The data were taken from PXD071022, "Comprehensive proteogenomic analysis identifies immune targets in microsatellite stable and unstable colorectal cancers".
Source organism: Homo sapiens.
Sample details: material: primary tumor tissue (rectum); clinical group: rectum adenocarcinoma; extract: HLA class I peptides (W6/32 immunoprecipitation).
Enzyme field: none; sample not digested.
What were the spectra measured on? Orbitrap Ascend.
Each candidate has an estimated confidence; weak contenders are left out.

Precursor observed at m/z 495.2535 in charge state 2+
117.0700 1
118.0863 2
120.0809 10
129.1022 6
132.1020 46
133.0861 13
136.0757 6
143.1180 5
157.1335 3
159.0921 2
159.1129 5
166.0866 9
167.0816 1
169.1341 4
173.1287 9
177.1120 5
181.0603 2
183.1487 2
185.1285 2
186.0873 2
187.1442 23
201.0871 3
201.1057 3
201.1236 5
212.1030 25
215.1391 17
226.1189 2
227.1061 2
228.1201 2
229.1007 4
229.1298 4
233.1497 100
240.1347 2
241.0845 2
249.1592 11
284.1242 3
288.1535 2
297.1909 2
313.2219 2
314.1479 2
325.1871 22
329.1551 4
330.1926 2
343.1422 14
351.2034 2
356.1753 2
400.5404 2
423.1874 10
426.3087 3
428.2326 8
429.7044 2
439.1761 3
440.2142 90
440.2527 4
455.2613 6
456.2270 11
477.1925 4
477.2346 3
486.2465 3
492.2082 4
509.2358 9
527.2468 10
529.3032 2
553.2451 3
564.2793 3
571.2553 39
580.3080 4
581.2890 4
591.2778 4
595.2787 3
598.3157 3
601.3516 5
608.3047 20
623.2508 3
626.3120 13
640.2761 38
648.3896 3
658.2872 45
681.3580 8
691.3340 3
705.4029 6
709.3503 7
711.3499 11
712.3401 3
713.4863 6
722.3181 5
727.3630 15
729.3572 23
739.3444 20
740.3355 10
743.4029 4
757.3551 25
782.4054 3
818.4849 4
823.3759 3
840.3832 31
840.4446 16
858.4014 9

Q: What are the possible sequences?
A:
* MPNLDSVTL, 0.98

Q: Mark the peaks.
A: y1 = 132.1020, internal VT-CO = 173.1287, a2 = 201.1057, internal VT = 201.1236, internal PN = 212.1030, y2-H2O = 215.1391, b2 = 229.1007, y2 = 233.1497, internal SVT = 288.1535, internal PNL = 325.1871, b3 = 343.1422, a4 = 428.2326, internal PNLD = 440.2142, b4 = 456.2270, p-H2O(2+) = 486.2465, internal PNLDS = 527.2468, b5-H2O = 553.2451, b5 = 571.2553, internal PNLDSV = 626.3120, b6-H2O = 640.2761, b6 = 658.2872, a7 = 729.3572, b7-H2O = 739.3444, b7-NH3 = 740.3355, b7 = 757.3551, y8-H2O = 840.4446, b8 = 858.4014

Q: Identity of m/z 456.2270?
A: The ion at m/z 456.2270 is b4, corresponding to the first 4 residues (MPNL), charge 1+.